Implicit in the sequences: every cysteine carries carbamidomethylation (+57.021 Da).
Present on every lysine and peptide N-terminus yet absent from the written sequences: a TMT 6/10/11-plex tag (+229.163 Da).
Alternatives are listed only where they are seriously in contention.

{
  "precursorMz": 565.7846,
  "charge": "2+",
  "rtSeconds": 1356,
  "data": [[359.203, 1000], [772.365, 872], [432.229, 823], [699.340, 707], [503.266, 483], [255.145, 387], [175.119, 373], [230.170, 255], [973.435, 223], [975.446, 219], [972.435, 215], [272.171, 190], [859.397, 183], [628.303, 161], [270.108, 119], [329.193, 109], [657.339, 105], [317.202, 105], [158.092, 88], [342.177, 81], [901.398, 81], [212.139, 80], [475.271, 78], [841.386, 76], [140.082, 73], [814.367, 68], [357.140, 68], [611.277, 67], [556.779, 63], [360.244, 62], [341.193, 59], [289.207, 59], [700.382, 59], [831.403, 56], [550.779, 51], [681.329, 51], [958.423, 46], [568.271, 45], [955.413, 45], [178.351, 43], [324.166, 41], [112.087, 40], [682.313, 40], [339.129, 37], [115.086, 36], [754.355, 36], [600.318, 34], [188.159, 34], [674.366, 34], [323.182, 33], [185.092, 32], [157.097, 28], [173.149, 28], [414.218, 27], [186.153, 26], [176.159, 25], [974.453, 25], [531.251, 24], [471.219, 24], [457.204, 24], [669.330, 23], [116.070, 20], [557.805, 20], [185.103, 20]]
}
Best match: SDAPGDSPR
Est. probability: 0.99
Modifications: only the fixed ones
Chemical formula: C43[13C]4H76N13[15N]O18
Explained intensity: 79%
Backbone bonds with an ion: 8 of 8
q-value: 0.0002
Measured neutral mass: 1129.555 Da
Annotation: 359.203 y3, 772.365 b6, 432.229 b2, 699.340 y7, 503.266 b3, 255.145 y2-NH3, 175.119 y1, 230.170 whole tag, 272.171 y2, 859.397 b7, 628.303 y6, 270.108 internal-PGD, 657.339 b5, 317.202 b1, 158.092 y1-NH3, 342.177 y3-NH3, 475.271 a3, 841.386 b7-H2O, 814.367 y8, 357.140 internal-PGDS, 611.277 y6-NH3, 556.779 p-H2O++, 341.193 y3-H2O, 289.207 a1, 831.403 a7, 681.329 y7-H2O, 112.087 imm R-NH3, 682.313 y7-NH3, 754.355 b6-H2O, 600.318 b4, 185.092 internal-SP, 157.097 internal-SP-CO, 414.218 b2-H2O, 531.251 y5, 457.204 y4-NH3

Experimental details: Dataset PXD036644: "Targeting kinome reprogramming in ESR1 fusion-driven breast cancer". Species in the dataset: Homo sapiens and Mus musculus. Proteins were cut into peptides with trypsin. Acquisition: HCD on LTQ Orbitrap.